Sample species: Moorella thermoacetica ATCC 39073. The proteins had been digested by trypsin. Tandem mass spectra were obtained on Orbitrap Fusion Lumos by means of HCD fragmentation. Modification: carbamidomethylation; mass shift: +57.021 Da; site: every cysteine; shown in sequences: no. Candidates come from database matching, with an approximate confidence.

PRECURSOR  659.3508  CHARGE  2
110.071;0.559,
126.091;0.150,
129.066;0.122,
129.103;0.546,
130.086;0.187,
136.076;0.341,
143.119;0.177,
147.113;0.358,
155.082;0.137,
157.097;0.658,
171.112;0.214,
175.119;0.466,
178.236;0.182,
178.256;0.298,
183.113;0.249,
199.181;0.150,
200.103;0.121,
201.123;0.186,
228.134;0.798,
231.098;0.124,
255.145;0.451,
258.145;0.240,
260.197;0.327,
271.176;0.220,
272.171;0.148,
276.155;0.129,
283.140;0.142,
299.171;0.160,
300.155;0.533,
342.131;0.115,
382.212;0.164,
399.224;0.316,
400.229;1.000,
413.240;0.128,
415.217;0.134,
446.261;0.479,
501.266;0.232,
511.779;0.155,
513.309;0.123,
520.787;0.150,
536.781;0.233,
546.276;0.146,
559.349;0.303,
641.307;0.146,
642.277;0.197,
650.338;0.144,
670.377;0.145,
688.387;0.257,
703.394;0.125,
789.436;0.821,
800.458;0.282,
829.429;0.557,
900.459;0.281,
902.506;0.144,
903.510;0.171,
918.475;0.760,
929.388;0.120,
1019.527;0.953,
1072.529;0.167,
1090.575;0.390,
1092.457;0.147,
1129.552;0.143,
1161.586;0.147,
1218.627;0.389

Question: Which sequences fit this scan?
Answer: {"VGAATETELK[+42.0106]EK": "90%"}

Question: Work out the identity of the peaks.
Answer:
ion	m/z
y8	1019.527
y6	789.436
b3	228.134
y7	918.475
b2	157.097
a2	129.103
internal-K[+42.0106]E	300.155
y3	446.261
y11	1218.627
y1	147.113
y4	559.349
y7-H2O	900.459
y5	688.387
y2-H2O	258.145
y9-H2O(2+)	536.781
y8-H2O(2+)	501.266
a4	271.176
y1-NH3	130.086
Imm-K(ac)	143.119
b5-H2O	382.212
b4	299.171
Imm-K(ac)-NH3	126.091
y5-H2O	670.377
parent-H2O(2+)	650.338
y2	276.155
internal-ELK[+42.0106]	413.240
internal-TE	231.098
internal-GA	129.066
internal-GAA	200.103

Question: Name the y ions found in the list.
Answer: y1, y2, y3, y4, y5, y6, y7, y8 and y11.

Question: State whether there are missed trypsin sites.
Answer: Count: 0.